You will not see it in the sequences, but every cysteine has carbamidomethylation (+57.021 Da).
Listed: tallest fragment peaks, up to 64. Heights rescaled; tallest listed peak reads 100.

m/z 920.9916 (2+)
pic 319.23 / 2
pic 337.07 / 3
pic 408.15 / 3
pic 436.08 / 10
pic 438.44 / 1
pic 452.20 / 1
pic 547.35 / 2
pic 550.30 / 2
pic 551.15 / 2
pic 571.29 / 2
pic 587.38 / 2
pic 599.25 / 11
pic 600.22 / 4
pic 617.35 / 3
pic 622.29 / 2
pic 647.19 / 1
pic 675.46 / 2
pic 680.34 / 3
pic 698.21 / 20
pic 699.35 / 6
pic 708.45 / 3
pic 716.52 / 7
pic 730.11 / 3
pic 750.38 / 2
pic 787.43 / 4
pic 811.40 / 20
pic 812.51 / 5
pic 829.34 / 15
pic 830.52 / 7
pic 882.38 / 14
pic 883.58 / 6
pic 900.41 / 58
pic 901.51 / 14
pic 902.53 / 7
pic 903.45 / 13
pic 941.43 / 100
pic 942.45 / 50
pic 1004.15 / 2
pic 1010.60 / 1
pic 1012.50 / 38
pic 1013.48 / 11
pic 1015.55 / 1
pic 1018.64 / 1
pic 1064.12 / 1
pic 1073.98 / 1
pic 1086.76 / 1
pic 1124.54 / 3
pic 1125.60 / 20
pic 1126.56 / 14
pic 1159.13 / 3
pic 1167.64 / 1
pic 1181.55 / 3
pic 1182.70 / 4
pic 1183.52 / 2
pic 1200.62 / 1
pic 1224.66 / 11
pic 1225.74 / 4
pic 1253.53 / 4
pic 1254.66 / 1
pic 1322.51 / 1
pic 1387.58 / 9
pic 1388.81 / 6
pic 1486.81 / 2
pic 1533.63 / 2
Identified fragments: {"b9": 941.43, "y7": 900.41, "b9 M+1": 942.45, "y8-NH3": 1012.50, "y7 M+1": 901.51, "y7-H2O": 882.38, "y8-NH3 M+1": 1013.48, "y10-NH3": 1182.70, "y10-H2O": 1181.55}
Match: KEIAAELGEQNQELIR (45%); or IGSLIDVNQSKDPEGLR (5%)
Observed mass: 1839.969 Da

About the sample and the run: This sample is of Homo sapiens origin. The study asks how the paralogous pseudokinases NRBP1 and NRBP2 regulate LINE1 retrotransposition. Endogenous NRBP1/2 was immunoprecipitated from MCF-7 cells with an antibody recognising both proteins and compared with a normal rabbit IgG control, in three replicates, to define the interactome. The peptides come from proteins digested with trypsin. Fragment tolerance: 0.5 m/z.